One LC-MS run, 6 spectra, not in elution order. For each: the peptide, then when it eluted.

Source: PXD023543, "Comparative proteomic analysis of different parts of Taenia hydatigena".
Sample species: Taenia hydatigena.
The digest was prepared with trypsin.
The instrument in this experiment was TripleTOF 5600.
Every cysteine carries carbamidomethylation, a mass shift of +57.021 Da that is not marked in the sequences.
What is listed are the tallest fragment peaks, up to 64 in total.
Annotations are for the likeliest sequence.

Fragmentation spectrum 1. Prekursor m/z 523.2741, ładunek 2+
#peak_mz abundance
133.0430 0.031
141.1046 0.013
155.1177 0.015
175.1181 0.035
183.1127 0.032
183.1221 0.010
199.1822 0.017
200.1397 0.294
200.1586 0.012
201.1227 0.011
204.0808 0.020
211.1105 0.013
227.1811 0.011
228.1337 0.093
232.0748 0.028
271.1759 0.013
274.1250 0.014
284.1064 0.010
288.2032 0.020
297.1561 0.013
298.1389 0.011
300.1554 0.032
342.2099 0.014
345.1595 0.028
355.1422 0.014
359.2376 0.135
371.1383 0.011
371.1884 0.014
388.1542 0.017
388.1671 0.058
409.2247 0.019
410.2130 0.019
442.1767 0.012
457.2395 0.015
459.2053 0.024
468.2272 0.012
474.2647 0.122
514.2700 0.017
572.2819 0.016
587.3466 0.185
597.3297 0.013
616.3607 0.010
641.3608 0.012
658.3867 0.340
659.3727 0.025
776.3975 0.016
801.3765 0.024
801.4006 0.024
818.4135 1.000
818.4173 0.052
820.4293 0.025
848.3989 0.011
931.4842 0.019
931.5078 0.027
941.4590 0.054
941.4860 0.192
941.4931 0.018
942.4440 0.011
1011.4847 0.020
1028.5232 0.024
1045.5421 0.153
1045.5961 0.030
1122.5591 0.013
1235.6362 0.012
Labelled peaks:
mz,ion
175.1181,y1 +R
288.2032,y2 +I
359.2376,y3 +A
474.2647,y4 +D
587.3466,y5 +L
658.3867,y6 +A
818.4173,y7 +C
931.5078,y8 +L
228.1337,b2 +NL
388.1671,b3 +C
459.2053,b4 +A
572.2819,b5 +L
271.1759,y2-NH3
342.2099,y3-NH3
457.2395,y4-NH3
641.3608,y6-NH3
801.4006,y7-NH3
211.1105,b2-NH3
371.1383,b3-NH3
442.1767,b4-NH3
200.1397,a2
514.2700,precursor-H2O 2+
1045.5421,precursor
204.0808,int(CA-CO)
232.0748,int(CA)
300.1554,int(ALD)
345.1595,int(LCA)
133.0430,imm(C(cam))
Candidates, best first:
- NLCALDAIR, 99%
Eluted at 21.1 min

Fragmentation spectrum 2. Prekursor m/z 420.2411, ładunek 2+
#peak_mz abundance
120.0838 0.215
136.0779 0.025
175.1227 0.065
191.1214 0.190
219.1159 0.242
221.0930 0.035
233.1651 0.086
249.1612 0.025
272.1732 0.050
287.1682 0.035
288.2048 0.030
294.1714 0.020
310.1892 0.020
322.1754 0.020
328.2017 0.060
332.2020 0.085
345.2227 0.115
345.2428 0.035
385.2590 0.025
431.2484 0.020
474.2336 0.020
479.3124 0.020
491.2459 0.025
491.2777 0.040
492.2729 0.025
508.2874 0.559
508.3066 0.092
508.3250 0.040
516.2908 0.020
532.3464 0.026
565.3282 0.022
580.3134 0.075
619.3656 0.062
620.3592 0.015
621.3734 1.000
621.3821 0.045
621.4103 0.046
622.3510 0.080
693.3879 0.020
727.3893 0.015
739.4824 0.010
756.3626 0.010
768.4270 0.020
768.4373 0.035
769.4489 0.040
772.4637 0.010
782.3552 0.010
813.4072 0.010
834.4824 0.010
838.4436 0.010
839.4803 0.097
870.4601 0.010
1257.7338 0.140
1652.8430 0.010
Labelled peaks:
mz,ion
288.2048,y2 +LR
345.2227,y3 +G
508.2874,y4 +Y
621.3734,y5 +I
768.4373,y6 +F
219.1159,b2 +AF
332.2020,b3 +I
328.2017,y3-NH3
191.1214,a2
839.4803,precursor
221.0930,int(YG)
136.0779,imm(Y)
Candidates, best first:
- AFIYGLR, 99%
Eluted at 22.3 min

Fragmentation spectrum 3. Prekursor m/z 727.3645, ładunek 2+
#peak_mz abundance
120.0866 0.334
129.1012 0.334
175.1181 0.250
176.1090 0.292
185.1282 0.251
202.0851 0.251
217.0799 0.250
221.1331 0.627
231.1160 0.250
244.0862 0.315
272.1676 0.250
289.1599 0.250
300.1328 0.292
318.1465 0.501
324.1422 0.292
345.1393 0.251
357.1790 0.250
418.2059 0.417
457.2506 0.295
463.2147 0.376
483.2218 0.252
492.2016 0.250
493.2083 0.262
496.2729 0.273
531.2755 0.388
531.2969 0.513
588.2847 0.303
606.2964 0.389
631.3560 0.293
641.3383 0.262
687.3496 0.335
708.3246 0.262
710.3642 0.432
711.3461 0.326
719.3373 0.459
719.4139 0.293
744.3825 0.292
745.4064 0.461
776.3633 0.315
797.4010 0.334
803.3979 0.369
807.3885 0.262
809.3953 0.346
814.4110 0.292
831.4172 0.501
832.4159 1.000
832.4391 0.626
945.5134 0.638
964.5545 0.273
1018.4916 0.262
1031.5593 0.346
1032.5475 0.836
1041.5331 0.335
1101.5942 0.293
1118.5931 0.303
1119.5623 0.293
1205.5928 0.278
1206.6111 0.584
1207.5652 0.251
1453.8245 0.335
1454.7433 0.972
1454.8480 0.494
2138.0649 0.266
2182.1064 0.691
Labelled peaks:
mz,ion
175.1181,y1 +R
289.1599,y2 +N
418.2059,y3 +E
531.2969,y4 +I
831.4172,y7 +SNV
1031.5593,y9 +SI
1118.5931,y10 +S
1205.5928,y11 +S
814.4110,y7-NH3
231.1160,b2-H2O
318.1465,b3-H2O
492.2016,b5-H2O
Candidates, best first:
- FTSSSISNVIENR, 99%
Eluted at 21.4 min

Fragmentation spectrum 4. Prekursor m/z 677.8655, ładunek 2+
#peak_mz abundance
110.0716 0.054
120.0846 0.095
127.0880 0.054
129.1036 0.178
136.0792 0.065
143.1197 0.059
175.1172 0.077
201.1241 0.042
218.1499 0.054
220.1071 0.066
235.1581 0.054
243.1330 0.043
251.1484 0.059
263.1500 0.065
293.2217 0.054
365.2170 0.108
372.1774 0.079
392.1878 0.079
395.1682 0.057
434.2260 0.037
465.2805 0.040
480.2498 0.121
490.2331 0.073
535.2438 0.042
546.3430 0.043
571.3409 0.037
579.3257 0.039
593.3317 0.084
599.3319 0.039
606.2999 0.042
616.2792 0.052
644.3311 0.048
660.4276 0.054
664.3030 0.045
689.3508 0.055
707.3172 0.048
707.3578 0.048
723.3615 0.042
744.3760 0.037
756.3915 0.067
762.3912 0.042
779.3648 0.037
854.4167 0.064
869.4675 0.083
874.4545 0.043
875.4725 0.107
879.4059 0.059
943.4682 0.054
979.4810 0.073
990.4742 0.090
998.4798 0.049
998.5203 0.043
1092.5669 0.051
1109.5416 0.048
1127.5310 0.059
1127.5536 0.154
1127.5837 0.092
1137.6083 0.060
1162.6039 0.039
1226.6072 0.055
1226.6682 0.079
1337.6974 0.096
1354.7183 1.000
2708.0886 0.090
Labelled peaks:
mz,ion
218.1499,y2 +AK
365.2170,y3 +F
480.2498,y4 +D
593.3317,y5 +L
756.3915,y6 +Y
869.4675,y7 +L
998.5203,y8 +E
1127.5536,y9 +E
1226.6072,y10 +V
599.3319,b5
762.3912,b6 +Y
875.4725,b7 +L
201.1241,y2-NH3
1109.5416,y9-H2O
744.3760,b6-H2O
571.3409,a5
1354.7183,precursor
372.1774,int(EEL)
Candidates, best first:
- KVEELYLDFAK, 99%
Eluted at 25.0 min

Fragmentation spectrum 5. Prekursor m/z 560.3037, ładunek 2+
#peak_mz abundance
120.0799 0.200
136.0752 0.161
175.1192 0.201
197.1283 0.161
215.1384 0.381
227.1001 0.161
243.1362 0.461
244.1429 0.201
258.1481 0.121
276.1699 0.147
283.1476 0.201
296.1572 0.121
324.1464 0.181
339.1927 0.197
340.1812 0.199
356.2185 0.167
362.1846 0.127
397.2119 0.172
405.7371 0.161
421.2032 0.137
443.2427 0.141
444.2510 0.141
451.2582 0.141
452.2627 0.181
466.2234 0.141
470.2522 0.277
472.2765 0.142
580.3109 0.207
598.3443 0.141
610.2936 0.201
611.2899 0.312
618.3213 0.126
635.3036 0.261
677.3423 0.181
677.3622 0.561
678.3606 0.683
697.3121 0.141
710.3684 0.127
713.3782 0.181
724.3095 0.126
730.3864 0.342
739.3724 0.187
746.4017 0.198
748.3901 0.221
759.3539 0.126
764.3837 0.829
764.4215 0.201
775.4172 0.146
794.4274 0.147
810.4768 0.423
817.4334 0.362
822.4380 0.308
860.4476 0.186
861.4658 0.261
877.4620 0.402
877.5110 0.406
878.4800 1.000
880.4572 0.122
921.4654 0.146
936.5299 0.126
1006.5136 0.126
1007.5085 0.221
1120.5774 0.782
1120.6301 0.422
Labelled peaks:
mz,ion
175.1192,y1 +R
451.2582,y3 +LY
580.3109,y4 +E
677.3622,y5 +P
764.3837,y6 +S
877.4620,y7 +L
1006.5136,y8 +E
243.1362,b2 +LE
356.2185,b3 +L
443.2427,b4 +S
860.4476,y7-NH3
764.4215,b7-H2O
215.1384,a2
136.0752,imm(Y)
Candidates, best first:
- LELSPELYR, 99%
Eluted at 23.1 min

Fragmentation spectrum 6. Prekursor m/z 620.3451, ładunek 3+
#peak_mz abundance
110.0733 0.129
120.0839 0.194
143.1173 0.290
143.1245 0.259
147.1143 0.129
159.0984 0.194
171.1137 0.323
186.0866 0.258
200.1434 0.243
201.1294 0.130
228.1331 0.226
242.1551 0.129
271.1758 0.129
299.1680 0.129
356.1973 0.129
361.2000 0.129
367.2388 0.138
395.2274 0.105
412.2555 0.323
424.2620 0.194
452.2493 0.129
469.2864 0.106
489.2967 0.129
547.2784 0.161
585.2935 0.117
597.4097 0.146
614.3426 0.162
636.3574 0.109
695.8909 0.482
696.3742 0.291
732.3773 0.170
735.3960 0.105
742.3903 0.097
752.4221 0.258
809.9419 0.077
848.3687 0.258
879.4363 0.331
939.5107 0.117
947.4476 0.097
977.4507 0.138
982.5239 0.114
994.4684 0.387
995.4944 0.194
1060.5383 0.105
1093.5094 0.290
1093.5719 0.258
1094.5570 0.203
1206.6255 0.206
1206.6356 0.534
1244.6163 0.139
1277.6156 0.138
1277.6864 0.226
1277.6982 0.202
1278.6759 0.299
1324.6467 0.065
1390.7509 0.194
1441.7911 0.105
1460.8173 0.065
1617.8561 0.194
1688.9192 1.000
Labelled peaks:
mz,ion
147.1143,y1 +K
489.2967,y4 +DKV
732.3773,y6 +NE
994.4684,y8 +DF
1093.5719,y9 +V
547.2784,y9 2+
1206.6356,y10 +L
1277.6864,y11 +A
1390.7509,y12 +L
695.8909,y12 2+
752.4221,y13 2+ +I
1617.8561,y14 +N
1688.9192,y15 +A
171.1137,b2 +GL
356.1973,b4 +AN
977.4507,y8-NH3
452.2493,b5-NH3
143.1173,a2
614.3426,precursor-H2O 3+
186.0866,int(AN)
228.1331,int(NI)
412.2555,int(LANI)
Candidates, best first:
- GLANILALVDFNEDKVK, 99%
Eluted at 42.3 min